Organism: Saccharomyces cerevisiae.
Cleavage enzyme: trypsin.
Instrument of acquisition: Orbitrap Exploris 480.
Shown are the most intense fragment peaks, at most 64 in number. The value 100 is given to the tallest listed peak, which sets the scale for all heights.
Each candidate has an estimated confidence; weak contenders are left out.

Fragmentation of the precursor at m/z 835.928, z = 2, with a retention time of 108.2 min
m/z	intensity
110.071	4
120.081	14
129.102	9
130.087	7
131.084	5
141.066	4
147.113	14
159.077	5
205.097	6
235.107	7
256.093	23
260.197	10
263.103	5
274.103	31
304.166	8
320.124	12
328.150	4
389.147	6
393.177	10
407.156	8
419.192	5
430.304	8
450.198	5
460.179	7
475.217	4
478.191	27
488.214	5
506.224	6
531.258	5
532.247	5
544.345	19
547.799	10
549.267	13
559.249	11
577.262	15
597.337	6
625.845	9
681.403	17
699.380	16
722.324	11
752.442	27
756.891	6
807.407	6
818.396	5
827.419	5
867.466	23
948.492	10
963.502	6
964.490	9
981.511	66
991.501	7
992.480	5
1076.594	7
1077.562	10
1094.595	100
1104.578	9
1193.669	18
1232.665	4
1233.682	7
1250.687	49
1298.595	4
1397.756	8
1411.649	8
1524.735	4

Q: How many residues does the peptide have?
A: It contains 16 residues.

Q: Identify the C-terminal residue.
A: Lysine (K)

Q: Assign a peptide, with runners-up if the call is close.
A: ASDFGVLNDAHNGLLK
Probability: 99%

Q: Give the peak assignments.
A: y1 147.113; y2 260.197; y4 430.304; y5 544.345; y6 681.403; y7 752.442; y8 867.466; y9 981.511; y10 1094.595; y10^2+ 547.799; y11 1193.669; y11^2+ 597.337; y12 1250.687; y12^2+ 625.845; y13 1397.756; y13^2+ 699.380; y14^2+ 756.891; b2 159.077; b3 274.103; b5 478.191; b6 577.262; b14 1411.649; b15 1524.735; y1-H2O 129.102; y1-NH3 130.087; y9-H2O 963.502; y9-NH3 964.490; y10-H2O 1076.594; y10-NH3 1077.562; y12-H2O 1232.665; b2-H2O 141.066; b3-H2O 256.093; b5-H2O 460.179; b6-H2O 559.249; a5 450.198; a6 549.267; precursor-NH3^2+ 827.419; int(FG) 205.097; int(DF-CO) 235.107; int(DF) 263.103; int(FGV) 304.166; int(DFG) 320.124; int(SDFG) 407.156; int(DFGV) 419.192; imm. H 110.071; imm. F 120.081